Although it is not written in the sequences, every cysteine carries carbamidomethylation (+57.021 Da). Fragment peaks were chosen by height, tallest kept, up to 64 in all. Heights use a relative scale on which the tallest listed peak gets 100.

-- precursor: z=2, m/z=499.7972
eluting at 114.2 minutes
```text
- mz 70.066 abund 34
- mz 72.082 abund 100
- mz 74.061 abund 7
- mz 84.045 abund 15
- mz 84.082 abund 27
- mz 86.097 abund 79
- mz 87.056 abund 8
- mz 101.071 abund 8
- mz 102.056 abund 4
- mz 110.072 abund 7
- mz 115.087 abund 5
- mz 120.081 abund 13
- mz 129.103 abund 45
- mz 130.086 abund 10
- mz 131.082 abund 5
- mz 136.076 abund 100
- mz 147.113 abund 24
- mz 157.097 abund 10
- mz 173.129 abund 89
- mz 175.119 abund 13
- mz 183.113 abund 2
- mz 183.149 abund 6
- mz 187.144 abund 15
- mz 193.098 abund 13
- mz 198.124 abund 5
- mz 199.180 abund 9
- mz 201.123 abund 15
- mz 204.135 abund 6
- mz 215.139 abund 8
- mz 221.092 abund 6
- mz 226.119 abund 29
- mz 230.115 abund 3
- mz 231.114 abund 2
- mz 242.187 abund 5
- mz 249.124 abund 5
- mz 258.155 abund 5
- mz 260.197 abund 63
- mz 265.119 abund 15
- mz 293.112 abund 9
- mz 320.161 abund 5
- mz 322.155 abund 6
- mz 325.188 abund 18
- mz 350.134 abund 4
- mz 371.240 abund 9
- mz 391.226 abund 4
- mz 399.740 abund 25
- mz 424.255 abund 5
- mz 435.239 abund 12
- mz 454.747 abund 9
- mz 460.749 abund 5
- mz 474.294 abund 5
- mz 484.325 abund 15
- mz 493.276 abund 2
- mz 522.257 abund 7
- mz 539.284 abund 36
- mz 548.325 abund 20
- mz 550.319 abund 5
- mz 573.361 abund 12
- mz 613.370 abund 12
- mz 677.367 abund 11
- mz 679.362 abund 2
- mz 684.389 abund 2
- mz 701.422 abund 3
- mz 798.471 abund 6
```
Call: SLPQVVDIK
How sure: 99%
Mods: none
Chemical formula: C45H79N11O14
Theoretical neutral mass: 997.5808 Da
Precursor error: -0.9 ppm
Explained intensity: 62%
Backbone bonds with an ion: 6 of 8
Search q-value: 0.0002
Protein: UDP-N-acetylglucosamine 1-carboxyvinyltransferase (murA, P56189)
Residues: 43-51
Species: Helicobacter pylori
Measured neutral mass: 997.580 Da
Ion assignments:
70.066 → imm(P)
72.082 → imm(V)
84.045 → imm(Q-NH3)
84.082 → imm(K-NH3)
86.097 → imm(L/I)
101.071 → imm(Q)
129.103 → y1-H2O
130.086 → y1-NH3
147.113 → y1
173.129 → a2
183.113 → b2-H2O
198.124 → int. PQ-CO
201.123 → b2
226.119 → int. PQ
242.187 → y2-H2O
260.197 → y2
325.188 → int. PQV
391.226 → y7-NH3++
399.740 → y7++
424.255 → int. PQVV
474.294 → y4
539.284 → int. PQVVD
573.361 → y5
684.389 → y6-NH3
701.422 → y6
798.471 → y7
Probable second peptide in the scan: VGYEIIM(ox)R/2 at m/z 498.76, with b2 157.097, y1 175.119, b3 320.161, y2 322.155, y3 435.239, y4 548.325, y5 677.367

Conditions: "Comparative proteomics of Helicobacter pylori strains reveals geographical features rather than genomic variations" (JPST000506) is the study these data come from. Sample conditions: organism: Helicobacter pylori. The digest was prepared with trypsin.